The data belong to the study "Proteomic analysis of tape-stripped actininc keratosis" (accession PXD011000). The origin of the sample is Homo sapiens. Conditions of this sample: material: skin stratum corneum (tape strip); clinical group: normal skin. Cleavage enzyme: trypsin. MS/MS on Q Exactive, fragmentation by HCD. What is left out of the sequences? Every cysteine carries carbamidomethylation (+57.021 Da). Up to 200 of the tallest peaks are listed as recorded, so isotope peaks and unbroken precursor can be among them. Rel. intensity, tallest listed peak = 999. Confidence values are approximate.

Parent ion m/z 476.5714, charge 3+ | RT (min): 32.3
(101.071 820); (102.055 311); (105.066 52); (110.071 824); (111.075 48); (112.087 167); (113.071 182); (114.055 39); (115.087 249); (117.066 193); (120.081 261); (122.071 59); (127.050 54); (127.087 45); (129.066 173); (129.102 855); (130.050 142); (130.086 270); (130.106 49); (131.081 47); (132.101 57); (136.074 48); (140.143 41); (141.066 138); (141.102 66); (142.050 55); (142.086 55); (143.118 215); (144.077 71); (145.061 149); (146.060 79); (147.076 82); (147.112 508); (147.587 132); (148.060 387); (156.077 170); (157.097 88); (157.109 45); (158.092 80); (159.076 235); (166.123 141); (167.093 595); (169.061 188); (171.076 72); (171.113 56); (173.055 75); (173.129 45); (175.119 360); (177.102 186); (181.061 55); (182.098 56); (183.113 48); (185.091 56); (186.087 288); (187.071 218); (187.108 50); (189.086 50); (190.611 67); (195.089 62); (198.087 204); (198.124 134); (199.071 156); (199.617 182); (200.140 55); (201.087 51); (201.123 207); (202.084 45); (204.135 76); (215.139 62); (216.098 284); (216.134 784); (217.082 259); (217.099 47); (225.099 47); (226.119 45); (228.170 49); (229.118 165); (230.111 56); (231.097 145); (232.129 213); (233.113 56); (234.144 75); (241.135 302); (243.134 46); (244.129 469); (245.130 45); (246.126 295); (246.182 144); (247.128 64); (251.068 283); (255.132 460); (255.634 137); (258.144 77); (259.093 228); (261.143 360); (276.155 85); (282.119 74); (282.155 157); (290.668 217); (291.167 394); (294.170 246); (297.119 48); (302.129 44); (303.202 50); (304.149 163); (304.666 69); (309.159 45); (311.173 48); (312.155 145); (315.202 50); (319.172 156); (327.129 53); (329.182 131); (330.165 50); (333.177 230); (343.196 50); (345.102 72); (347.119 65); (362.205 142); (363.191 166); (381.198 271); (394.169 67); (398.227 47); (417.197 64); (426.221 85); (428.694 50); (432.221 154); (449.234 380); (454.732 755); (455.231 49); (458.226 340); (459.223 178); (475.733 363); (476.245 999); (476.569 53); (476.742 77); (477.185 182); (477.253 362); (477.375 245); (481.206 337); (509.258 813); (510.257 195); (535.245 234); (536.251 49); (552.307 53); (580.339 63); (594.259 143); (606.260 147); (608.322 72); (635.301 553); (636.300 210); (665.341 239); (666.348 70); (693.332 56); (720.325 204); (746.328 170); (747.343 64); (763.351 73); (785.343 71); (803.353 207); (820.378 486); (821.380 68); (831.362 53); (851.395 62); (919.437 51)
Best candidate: RHSQVGQGESAGSK - 99%
Modifications: none; Formula: C56H94N22O22; Precursor error: +0.7 ppm; Explained intensity: 40%; Bonds covered: 11 of 13; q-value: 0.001; Source protein: Filaggrin (FLG, P20930); Residues: 1572-1585; Precursor neutral mass: 1426.692 Da; Specificity: one end was not made by the enzyme; Order not fixed by the main ion series: R1-H2, G8-E9
Assigned peaks: y1-18 = 129.102, immonium H = 110.071, immonium Q = 101.071, b4 = 509.258, y2-18 = 216.134, y7 = 635.301, y1 = 147.112, y9 = 820.378, b4(2+) = 255.132, y3 = 291.167, y5 = 449.234, immonium E = 102.055, b4-18(2+) = 246.126, int SAG = 216.098, b3 = 381.198, y1-17 = 130.086, b2 = 294.170, b6 = 665.341, b6(2+) = 333.177, y7+i = 636.300, y9-17 = 803.353, int SAG-18 = 198.087, b4+i = 510.257, y8-17 = 746.328, immonium R-17 = 112.087, b3-18 = 363.191, y4 = 362.205, b4(2+)+i = 255.634, b2(2+) = 147.587, b2-18 = 276.155, y2 = 234.144, y8 = 763.351, b5 = 608.322, b6+i = 666.348, b5(2+) = 304.666, y9+i = 821.380, b8-17(2+) = 417.197, b3-18(2+) = 182.098, p(3+) = 476.569, y10 = 919.437, y1-18+i = 130.106, immonium H+i = 111.075, int SAG+i = 217.099